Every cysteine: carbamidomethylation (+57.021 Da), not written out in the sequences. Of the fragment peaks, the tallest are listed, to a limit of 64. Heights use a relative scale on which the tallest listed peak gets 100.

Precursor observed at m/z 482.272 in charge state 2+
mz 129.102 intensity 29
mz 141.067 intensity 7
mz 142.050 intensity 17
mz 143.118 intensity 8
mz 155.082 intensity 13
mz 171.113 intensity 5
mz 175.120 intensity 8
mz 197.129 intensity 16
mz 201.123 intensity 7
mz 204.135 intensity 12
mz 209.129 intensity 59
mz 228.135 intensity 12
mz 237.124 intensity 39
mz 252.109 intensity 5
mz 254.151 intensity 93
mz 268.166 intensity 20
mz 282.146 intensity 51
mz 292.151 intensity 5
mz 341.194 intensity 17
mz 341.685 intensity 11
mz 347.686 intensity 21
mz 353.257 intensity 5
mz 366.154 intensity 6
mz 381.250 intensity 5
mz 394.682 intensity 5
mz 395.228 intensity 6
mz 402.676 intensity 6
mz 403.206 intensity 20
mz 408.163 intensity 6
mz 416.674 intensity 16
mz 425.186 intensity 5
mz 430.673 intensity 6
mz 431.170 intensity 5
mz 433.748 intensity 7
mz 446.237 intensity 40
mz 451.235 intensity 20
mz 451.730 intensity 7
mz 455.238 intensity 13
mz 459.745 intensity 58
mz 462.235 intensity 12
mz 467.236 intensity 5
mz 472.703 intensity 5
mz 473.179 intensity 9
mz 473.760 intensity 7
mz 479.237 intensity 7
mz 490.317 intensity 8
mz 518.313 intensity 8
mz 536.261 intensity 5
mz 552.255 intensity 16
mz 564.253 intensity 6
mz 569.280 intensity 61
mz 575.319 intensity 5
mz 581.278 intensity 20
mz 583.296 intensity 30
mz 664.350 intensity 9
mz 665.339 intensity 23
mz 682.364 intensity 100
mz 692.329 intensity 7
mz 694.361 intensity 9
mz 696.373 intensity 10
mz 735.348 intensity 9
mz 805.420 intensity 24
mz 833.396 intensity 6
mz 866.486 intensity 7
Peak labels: 175.12 -> y_1 +R | 446.24 -> y_4 +PSS | 583.30 -> y_5 +H | 292.15 -> y_5++ | 866.49 -> y_8 +GLL | 433.75 -> y_8++ | 155.08 -> b_2 +PG | 268.17 -> b_3 +L | 381.25 -> b_4 +L | 518.31 -> b_5 +H | 353.26 -> a_4 | 490.32 -> a_5 | 473.76 -> precursor-NH3++
Putative peptide: PGLLHPSSR, probability 80%

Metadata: organism=Homo sapiens. Sample details: strain: HEK293A; material: cell lysate immunoprecipitate; extract: S-protein agarose pull-down, SDS-PAGE gel slices, trypsin digest. Digestion of the proteins employed trypsin. The fragmentation method was HCD, and the measurements were made on LTQ Orbitrap Elite.